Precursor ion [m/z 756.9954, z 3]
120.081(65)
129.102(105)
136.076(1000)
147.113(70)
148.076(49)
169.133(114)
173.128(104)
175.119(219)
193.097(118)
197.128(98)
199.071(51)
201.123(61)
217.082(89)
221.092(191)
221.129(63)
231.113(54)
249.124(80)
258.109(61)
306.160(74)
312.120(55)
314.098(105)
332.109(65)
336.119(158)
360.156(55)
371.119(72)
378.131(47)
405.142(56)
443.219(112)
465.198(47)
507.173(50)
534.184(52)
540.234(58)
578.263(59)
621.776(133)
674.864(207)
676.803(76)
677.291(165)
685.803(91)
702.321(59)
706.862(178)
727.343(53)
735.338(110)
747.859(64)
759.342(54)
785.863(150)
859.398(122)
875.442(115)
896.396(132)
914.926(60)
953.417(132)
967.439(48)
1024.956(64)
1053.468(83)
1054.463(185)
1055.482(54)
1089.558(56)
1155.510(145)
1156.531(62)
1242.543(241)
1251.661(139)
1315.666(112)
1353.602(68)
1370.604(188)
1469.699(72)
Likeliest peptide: YGDSEFTVQSTTGHC(+57.02)VHMRG [99%]
Modified residues: carbamidomethylation on C15 | Elemental formula: C94H141N29O33S2 | Calculated mass: 2267.9688 Da | Intensity explained: 65% | Species: Homo sapiens | Order not fixed by the main ion series: S4-E5, C15-G20
Peak labels: 759.342: y6, 896.396: y7 +H, 953.417: y8 +G, 1054.463: y9 +T, 1155.510: y10 +T, 578.263: y10^2, 1242.543: y11 +S, 621.776: y11^2, 1370.604: y12 +Q, 685.803: y12^2, 735.338: y13^2 +V, 785.863: y14^2 +T, 859.398: y15^2 +F, 967.439: y17^2 +SE, 1024.956: y18^2 +D, 1053.468: y19^2 +G, 221.092: b2 +YG, 336.119: b3 +D, 676.803: y12-H2O^2, 677.291: y12-NH3^2, 914.926: y16-H2O^2, 405.142: b4-H2O, 534.184: b5-H2O, 193.097: a2, 173.128: TV-CO internal, 199.071: SE-H2O internal, 201.123: TV internal, 217.082: SE internal, 221.129: FT-CO internal, 231.113: FT-H2O internal, 249.124: FT internal, 314.098: DSE-H2O internal, 332.109: DSE internal, 465.198: SEFT internal, 120.081: imm. F, 136.076: imm. Y

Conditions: The sample comes from Homo sapiens. The sample: clinical group: histologically normal; time: adult; material: CD8+ T cells; extract: SDS-PAGE gel protein fractionation; method: gel fractionation, LTQ Orbitrap Elite; fraction: 15. Fragmentation type: HCD.